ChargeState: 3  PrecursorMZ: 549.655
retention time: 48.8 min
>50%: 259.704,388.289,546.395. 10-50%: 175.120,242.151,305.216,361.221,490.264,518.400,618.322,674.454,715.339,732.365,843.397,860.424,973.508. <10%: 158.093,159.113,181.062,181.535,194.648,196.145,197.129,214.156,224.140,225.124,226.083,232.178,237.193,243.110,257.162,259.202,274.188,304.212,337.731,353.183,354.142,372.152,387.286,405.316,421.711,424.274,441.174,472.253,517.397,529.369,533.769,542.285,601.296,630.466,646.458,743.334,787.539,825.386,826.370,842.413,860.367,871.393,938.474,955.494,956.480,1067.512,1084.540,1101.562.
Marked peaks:
546.40,b2
305.22,tag ion
732.37,y6
860.42,y7
973.51,y8
674.45,b3
518.40,a2
175.12,y1
843.40,y7-NH3
618.32,y5
361.22,y3
490.26,y4
242.15,internal LQ
715.34,y6-NH3
1084.54,y9-NH3
243.11,internal QN
405.32,a1
842.41,y7-H2O
601.30,y5-NH3
421.71,y7-H2O^2+
354.14,internal NQE-H2O
529.37,b2-NH3
274.19,y2
337.73,b3^2+
158.09,y1-NH3
956.48,y8-NH3
787.54,b4
372.15,internal NQE
472.25,y4-H2O
1101.56,y9
646.46,a3
257.16,y2-NH3
955.49,y8-H2O
214.16,internal LQ-CO
542.29,y9-H2O^2+
Best match: K(tmtpro)LQLQNQESVR
Est. probability: 50%
Could also be: (tmtpro)-KLQLQNQESVR (50%)
Positional isomers that this scan does not fully resolve.
From protein: SRC kinase signaling inhibitor 1 (Srcin1, A0A571BG39)
Position in protein: 674-684
Precursor neutral mass: 1645.943 Da

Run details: Species: Mus musculus. Sample conditions: strain: Ts65Dn x B6C3F1 offspring; material: cerebral cortex synaptic fraction; extract: Triton-insoluble synaptic fraction. Protease for the digest: trypsin. Run on Orbitrap Fusion.